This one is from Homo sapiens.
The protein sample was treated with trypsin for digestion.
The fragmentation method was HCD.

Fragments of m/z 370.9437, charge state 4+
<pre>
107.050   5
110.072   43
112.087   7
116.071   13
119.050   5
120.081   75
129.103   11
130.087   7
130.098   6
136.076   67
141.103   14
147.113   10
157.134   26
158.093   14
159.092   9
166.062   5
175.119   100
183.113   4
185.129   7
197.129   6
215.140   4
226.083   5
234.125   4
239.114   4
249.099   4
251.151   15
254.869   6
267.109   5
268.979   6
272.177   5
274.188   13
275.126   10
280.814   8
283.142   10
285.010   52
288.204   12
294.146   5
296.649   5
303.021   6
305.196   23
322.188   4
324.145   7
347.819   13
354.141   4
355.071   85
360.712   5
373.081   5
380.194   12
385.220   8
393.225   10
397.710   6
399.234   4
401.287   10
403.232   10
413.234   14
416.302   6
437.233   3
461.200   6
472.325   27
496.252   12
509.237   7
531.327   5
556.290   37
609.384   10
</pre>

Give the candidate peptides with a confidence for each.
IHEEFSEHALLR (prob. 0.99)

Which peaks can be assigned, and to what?
* 110.072 = imm(H)
* 112.087 = imm(R-NH3)
* 120.081 = imm(F)
* 158.093 = y1-NH3
* 175.119 = y1
* 251.151 = b2
* 288.204 = y2
* 305.196 = y5++
* 322.188 = HAL internal
* 354.141 = SEH internal
* 360.712 = y6-H2O++
* 380.194 = b3
* 401.287 = y3
* 413.234 = y7++
* 472.325 = y4
* 509.237 = b4
* 609.384 = y5

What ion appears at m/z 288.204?
What appears at m/z 288.204 is y2, namely the last 2 residues (LR), charge 1+.

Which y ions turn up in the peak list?
y1, y2, y3, y4, y5 and y7.

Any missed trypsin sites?
None.

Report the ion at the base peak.
mz=175.119; ion=y1; description=the last residue (R), charge 1+